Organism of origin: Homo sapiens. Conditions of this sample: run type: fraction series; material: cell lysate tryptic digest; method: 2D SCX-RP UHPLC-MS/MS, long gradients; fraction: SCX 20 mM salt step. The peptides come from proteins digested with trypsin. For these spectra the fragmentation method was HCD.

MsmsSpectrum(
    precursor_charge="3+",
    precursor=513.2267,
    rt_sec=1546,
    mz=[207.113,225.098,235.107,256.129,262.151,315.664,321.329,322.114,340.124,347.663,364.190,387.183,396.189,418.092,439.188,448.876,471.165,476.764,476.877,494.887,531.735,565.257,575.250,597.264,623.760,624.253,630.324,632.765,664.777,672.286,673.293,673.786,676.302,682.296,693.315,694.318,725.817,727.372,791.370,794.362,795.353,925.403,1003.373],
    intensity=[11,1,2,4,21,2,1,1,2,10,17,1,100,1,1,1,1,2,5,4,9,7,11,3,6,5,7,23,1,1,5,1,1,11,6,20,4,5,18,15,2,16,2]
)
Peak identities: {"y2": 262.151, "y5": 565.257, "y6": 693.315, "y7": 794.362, "y8": 925.403, "y9²⁺": 531.735, "y10²⁺": 575.250, "y11²⁺": 632.765, "y12²⁺": 682.296, "y13²⁺": 725.817, "y11-H2O²⁺": 623.760, "y11-NH3²⁺": 624.253, "y12-H2O²⁺": 673.293, "y12-NH3²⁺": 673.786, "b3-H2O": 256.129, "internal N(deam)SH-H2O": 322.114, "internal N(deam)SH": 340.124, "internal N(deam)SHM": 471.165}
Candidate sequences:
1. SSVN(deam)SHMTQSTDSR (99%)
Modified residues: deamidation on N4
Chemical formula: C58H96N20O27S
Matched intensity: 40%
Bonds covered: 10 of 13
From protein: CDKN2A-interacting protein (CDKN2AIP, Q9NXV6)
Location: 250-263
Observed mass: 1536.658 Da